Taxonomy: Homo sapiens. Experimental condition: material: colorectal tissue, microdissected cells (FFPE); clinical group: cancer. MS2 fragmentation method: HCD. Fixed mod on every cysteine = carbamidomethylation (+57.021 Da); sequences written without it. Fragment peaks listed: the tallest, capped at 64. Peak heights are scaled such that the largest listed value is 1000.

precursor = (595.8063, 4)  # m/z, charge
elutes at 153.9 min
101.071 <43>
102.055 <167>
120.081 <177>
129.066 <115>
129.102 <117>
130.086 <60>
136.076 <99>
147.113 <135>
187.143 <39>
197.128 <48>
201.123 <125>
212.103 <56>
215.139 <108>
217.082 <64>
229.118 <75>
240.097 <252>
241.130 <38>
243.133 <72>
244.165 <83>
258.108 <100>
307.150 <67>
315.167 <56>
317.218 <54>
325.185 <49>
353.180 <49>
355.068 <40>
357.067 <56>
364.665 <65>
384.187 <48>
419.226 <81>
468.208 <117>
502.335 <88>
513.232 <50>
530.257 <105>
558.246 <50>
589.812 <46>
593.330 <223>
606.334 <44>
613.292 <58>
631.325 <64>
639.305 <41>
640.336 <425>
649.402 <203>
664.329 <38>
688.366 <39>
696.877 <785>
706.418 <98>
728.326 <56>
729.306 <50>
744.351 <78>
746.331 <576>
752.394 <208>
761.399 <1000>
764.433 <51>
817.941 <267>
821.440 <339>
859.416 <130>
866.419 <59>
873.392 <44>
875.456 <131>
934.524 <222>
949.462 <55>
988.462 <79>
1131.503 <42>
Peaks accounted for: 101.071 = imm Q; 102.055 = imm E; 120.081 = imm F; 187.143 = internal IT-28; 197.128 = internal IT-18; 201.123 = internal DI-28; 215.139 = internal IT; 217.082 = internal ES; 229.118 = internal DI; 243.133 = internal IE; 307.150 = b6-18(2+); 315.167 = b3; 364.665 = b7-18(2+); 384.187 = b4-18; 502.335 = y4; 513.232 = b5-17; 530.257 = b5; 589.812 = y9(2+); 613.292 = b6-18; 631.325 = y10-18(2+); 640.336 = y10(2+); 649.402 = y5; 688.366 = y11-17(2+); 696.877 = y11(2+); 728.326 = b7-18; 729.306 = b7-17; 746.331 = b7; 752.394 = y12-18(2+); 761.399 = y12(2+); 764.433 = y6; 817.941 = y13(2+); 859.416 = b8; 875.456 = y14(2+); 988.462 = b9
Leading candidate: KGESQTDIEITREEDFTRIL
How sure: 0.99
Modified residues: none; Formula: C101H166N28O38; Calculated mass: 2379.1918 Da; Precursor error: +1.8 ppm; Intensity explained: 66%; From protein: T-complex protein 1 subunit gamma (CCT3, P49368); Position in protein: 249-268; Protein's organism: Homo sapiens; Measured neutral mass: 2379.196 Da
Probable co-eluting peptide: EQIDIFEGIK (2+), giving 147.113 = y1; 258.108 = b2; 317.218 = y3; 593.330 = y5; 706.418 = y6; 821.440 = y7; 934.524 = y8